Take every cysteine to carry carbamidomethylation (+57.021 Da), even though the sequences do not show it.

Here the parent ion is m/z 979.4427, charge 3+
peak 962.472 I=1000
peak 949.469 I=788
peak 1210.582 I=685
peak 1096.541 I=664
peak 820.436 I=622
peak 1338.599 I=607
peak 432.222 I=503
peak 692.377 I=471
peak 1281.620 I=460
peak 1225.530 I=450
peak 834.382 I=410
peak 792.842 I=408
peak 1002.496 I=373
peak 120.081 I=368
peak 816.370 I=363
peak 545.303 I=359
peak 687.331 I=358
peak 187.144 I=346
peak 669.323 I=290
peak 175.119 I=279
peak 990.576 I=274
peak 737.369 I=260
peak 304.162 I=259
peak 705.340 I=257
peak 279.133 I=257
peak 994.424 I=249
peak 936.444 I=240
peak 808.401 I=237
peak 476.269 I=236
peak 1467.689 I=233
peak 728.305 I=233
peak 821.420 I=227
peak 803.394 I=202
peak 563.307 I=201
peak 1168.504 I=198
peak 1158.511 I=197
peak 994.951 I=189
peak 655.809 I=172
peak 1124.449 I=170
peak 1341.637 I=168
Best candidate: TLDCTHPVEDGIMDAANFEQFLQER 99%
Modifications: only the fixed ones
Molecular formula: C125H190N34O44S2
Explained intensity: 59%
Source protein: Large ribosomal subunit protein eL22 (Rpl22, P47198)
Protein positions: 22-46
Cleavage: one end was not made by the enzyme
Peak annotations:
* 120.081 = immonium F
* 175.119 = y_1
* 187.144 = a_2
* 304.162 = y_2
* 432.222 = y_3
* 545.303 = y_4
* 692.377 = y_5
* 728.305 = b_6
* 792.842 = b_14++
* 803.394 = y_6-NH3
* 820.436 = y_6
* 949.469 = y_7
* 994.424 = b_18++
* 1096.541 = y_8
* 1168.504 = b_10
* 1210.582 = y_9
* 1225.530 = b_11
* 1281.620 = y_10
* 1338.599 = b_12
* 1467.689 = y_12

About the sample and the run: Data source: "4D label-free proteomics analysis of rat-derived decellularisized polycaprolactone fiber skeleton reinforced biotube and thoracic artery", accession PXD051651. Origin (species): Rattus norvegicus. Conditions of this sample: material: decellularized polycaprolactone fiber reinforced biotube. For digestion, trypsin was used. Mass spectrometer Orbitrap Fusion, fragmentation HCD.